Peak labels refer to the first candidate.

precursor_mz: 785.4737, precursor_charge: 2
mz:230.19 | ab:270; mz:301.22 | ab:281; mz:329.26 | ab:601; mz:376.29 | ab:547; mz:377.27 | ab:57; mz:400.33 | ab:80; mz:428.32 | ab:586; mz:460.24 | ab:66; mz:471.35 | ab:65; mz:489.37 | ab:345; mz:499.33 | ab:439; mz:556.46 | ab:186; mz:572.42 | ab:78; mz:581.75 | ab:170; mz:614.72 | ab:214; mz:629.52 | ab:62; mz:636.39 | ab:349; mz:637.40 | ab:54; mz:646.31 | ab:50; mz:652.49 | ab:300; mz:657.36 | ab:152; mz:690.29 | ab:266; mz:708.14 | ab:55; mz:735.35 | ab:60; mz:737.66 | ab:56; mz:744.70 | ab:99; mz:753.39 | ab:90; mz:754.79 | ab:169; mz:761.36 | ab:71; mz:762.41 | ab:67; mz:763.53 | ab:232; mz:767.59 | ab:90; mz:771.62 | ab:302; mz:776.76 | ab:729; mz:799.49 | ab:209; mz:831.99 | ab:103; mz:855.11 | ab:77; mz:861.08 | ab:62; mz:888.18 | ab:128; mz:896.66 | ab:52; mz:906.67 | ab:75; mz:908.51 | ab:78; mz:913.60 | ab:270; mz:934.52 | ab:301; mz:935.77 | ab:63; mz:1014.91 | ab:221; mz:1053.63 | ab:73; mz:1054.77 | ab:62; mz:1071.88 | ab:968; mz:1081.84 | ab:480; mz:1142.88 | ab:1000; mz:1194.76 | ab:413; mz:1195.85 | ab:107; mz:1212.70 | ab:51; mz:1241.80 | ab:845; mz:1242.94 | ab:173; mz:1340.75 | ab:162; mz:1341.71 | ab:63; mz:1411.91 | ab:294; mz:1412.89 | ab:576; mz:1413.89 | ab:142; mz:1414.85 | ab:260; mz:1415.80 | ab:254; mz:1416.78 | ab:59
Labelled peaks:
376.29	y(1) +K[TMT6plex]
489.37	y(2) +I
636.39	y(3) +F
799.49	y(4) +Y
913.60	y(5) +N
1014.91	y(6) +T
1071.88	y(7) +G
1142.88	y(8) +A
1241.80	y(9) +V
329.26	b(1) +[TMT6plex]-V
428.32	b(2) +V
499.33	b(3) +A
556.46	b(4) +G
657.36	b(5) +T
771.62	b(6) +N
934.52	b(7) +Y
1081.84	b(8) +F
1194.76	b(9) +I
896.66	y(5)-NH3
753.39	b(6)-H2O
301.22	a(1)
400.33	a(2)
629.52	a(5)
906.67	a(7)
776.76	parent-H2O^2
377.27	y(1) M+1
637.40	y(3) M+1
1195.85	b(9) M+1
1242.94	y(9) M+1
Top candidate: [TMT6plex]-VVAGTNYFIK[TMT6plex]
Match confidence: very high, 99%
Also possible: none
Modifications: a TMT 6/10/11-plex tag on the N-terminus and a TMT 6/10/11-plex tag on K10
Chemical formula: C69[13C]8H122N14[15N]2O18
Calculated monoisotopic mass: 1568.9332 Da
Error: -0.2 ppm
Matched intensity: 67%
Bonds covered: 9 of 9
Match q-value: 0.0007
Protein: Cystatin-B (CSTB, P04080)
Taxon: Homo sapiens
Termini: one end was not made by the enzyme

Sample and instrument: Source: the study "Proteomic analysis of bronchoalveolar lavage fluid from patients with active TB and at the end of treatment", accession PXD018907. The material is from Homo sapiens. Conditions of this sample: material: bronchoalveolar lavage fluid supernatant; mixed groups: active TB pretreatment and end of treatment in one TMT set; extract: albumin and IgG depleted, C18 StageTip fractionated peptides; fraction: fraction 8. Enzymatic digestion was performed using trypsin. Acquired on Orbitrap Fusion Lumos with CID. MS2 resolution: low (0.5 m/z tolerance).